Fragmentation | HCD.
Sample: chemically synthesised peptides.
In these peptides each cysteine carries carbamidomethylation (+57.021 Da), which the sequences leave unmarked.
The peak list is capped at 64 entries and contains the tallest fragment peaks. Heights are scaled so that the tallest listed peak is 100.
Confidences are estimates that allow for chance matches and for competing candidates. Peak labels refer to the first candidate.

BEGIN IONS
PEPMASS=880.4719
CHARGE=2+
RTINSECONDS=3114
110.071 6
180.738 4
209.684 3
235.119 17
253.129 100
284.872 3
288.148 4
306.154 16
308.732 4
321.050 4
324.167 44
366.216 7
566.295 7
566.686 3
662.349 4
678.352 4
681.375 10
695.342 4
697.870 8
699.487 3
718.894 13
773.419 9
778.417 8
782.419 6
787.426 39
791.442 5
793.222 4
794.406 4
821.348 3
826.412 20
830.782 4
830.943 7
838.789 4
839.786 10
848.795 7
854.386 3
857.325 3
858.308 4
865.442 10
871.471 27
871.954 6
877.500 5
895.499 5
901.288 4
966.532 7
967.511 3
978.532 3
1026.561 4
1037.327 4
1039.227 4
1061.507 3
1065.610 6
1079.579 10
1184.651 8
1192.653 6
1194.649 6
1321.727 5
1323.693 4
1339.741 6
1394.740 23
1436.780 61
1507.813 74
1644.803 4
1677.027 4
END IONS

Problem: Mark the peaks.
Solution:
- Imm-H, 110.07
- y2-H2O, 235.12
- y2, 253.13
- b3-H2O, 306.15
- b3, 324.17
- y3, 366.22
- y5, 566.30
- b12 2+, 662.35
- b6, 681.38
- y6, 695.34
- b13 2+, 697.87
- y13 2+, 718.89
- y14-H2O 2+, 778.42
- b7, 782.42
- y14 2+, 787.43
- y7, 794.41
- y15 2+, 830.94
- y8, 865.44
- parent-H2O 2+, 871.47
- parent-NH3 2+, 871.95
- b8-H2O, 877.50
- b8, 895.50
- b9, 966.53
- y9, 978.53
- b10, 1065.61
- y10, 1079.58
- y11, 1192.65
- b11, 1194.65
- y12-H2O, 1321.73
- b12, 1323.69
- y12, 1339.74
- b13, 1394.74
- y13, 1436.78
- b14, 1507.81

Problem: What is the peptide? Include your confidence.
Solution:
1. VSHPFLTLAVEEALPH (confident, 99%)

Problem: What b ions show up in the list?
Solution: b3, b6, b7, b8, b9, b10, b11, b12, b13 and b14.

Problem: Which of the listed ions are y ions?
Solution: y2, y3, y5, y6, y7, y8, y9, y10, y11, y12, y13, y14 and y15.

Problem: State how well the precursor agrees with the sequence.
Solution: The m/z should be 880.4725 in theory, so the error is -0.7 ppm.

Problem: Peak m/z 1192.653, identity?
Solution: The peak at m/z 1192.653 is the ion y11, which here means the last 11 residues (LTLAVEEALPH), charge 1+.